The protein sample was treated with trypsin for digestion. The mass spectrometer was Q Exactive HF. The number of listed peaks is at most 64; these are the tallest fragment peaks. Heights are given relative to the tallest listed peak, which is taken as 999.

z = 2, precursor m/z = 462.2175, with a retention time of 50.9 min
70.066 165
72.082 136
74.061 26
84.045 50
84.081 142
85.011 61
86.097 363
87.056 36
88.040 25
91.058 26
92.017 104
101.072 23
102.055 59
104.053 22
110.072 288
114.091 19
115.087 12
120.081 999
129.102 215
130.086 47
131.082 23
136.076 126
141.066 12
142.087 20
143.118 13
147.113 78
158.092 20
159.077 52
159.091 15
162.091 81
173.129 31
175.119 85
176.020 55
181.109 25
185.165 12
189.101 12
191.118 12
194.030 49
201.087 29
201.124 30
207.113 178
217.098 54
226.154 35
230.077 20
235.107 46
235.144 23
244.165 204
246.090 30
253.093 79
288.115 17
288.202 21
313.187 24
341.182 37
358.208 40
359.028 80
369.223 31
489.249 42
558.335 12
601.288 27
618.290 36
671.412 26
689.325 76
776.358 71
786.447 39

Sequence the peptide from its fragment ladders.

The precursor, m/z 462.2175 with charge state 2+, has neutral mass 922.420 Da.

We read the y series from the C-terminus, starting from water plus a proton (19.018):
y1 147.113: +128.095 = K
y2 244.165: +97.052 = P
y3 358.208: +114.043 = N
y4 489.249: +131.041 = M
y5 618.290: +129.041 = E
y6 689.325: +71.035 = A
y7 776.358: +87.033 = S
From the final y ion to the whole peptide (MH+): 147.07 = F

matched_peptide = FSAEMNPK; calculated_mass = 922.422 Da.

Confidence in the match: 0.99
Peak assignments:
- Imm-P, 70.07
- Imm-E-H2O, 84.05
- Imm-K-NH3, 84.08
- Imm-N, 87.06
- Imm-E, 102.06
- Imm-M, 104.05
- Imm-F, 120.08
- y1-H2O, 129.10
- y1-NH3, 130.09
- internal-SA-CO, 131.08
- internal-SA-H2O, 141.07
- y1, 147.11
- internal-SA, 159.08
- internal-AE, 201.09
- a2, 207.11
- b2-H2O, 217.10
- y2-H2O, 226.15
- b2, 235.11
- y2, 244.17
- internal-MN, 246.09
- y3-NH3, 341.18
- y3, 358.21
- y4, 489.25
- y5, 618.29
- y6, 689.33
- y7, 776.36